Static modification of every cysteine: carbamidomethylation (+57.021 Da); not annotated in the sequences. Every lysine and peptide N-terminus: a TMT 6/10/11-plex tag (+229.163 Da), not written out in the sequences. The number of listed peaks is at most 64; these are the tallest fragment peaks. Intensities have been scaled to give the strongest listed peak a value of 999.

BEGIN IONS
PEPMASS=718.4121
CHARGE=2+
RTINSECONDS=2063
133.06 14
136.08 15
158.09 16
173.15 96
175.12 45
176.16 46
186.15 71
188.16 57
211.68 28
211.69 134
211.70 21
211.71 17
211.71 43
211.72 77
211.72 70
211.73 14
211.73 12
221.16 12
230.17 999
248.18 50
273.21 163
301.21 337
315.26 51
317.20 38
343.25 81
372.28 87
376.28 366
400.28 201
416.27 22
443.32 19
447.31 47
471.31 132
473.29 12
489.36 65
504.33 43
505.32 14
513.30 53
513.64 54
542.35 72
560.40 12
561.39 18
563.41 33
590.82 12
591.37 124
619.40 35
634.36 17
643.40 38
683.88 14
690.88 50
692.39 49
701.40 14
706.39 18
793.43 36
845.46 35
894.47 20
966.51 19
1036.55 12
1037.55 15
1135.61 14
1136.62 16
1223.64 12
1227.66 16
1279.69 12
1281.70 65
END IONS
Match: AVAATSDSGAK, 99%
Molecular formula: C55[13C]8H108N14[15N]2O21
Calculated monoisotopic mass: 1434.8084 Da
Intensity explained: 63%
Measured neutral mass: 1434.810 Da
Ion assignments: 376.28 y1 | 447.31 y2 | 504.33 y3 | 591.37 y4 | 706.39 y5 | 793.43 y6 | 894.47 y7 | 1036.55 y9 | 1135.61 y10 | 301.21 b1 | 400.28 b2 | 471.31 b3 | 542.35 b4 | 643.40 b5 | 845.46 b7 | 273.21 a1 | 372.28 a2 | 443.32 a3 | 230.17 tag ion | 1037.55 y9 iso1 | 1136.62 y10 iso1

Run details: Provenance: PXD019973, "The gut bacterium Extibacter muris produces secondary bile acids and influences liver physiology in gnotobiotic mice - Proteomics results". The material is from Mus musculus. The peptides come from proteins digested with trypsin. Acquisition instrument: Q Exactive HF.